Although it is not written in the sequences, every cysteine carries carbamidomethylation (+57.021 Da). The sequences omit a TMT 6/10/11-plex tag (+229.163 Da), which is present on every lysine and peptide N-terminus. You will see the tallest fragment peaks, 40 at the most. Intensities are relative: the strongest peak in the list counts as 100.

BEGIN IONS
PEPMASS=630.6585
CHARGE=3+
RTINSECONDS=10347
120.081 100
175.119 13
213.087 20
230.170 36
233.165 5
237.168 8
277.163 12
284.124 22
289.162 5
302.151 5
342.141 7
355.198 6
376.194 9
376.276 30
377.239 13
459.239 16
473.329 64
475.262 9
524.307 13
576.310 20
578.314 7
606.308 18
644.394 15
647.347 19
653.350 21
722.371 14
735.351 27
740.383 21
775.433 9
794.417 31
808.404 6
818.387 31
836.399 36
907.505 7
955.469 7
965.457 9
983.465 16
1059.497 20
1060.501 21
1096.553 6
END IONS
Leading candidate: DNFETFLFATVSNR (prob. 0.99)
Modifications: only the fixed ones; Explained intensity: 57%; Bond coverage: 12 of 13; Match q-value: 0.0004; Protein match: NFX1-type zinc finger-containing protein 1 (ZNFX1, Q9P2E3); Location: 459-472; Taxon: Homo sapiens; Residues the ladder does not order: D1-N2
Matched peaks: 175.119: y1; 289.162: y2; 376.194: y3; 475.262: y4; 576.310: y5; 647.347: y6; 794.417: y7; 907.505: y8; 578.314: y10^2; 459.239: b2; 606.308: b3; 735.351: b4; 836.399: b5; 983.465: b6; 1096.553: b7; 818.387: b5-18; 965.457: b6-18; 808.404: a5; 955.469: a6; 120.081: immonium F; 230.170: cleaved tag

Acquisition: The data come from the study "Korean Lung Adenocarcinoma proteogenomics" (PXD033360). The sample material stems from Homo sapiens. Recorded for this sample: material: lung tissue; clinical group: never-smoker lung adenocarcinoma without EGFR or ALK alteration; extract: tryptic peptides, high-pH reversed-phase fraction, global proteome; fraction: 6. Digestion protease: trypsin. Which instrument and fragmentation? Q Exactive and HCD.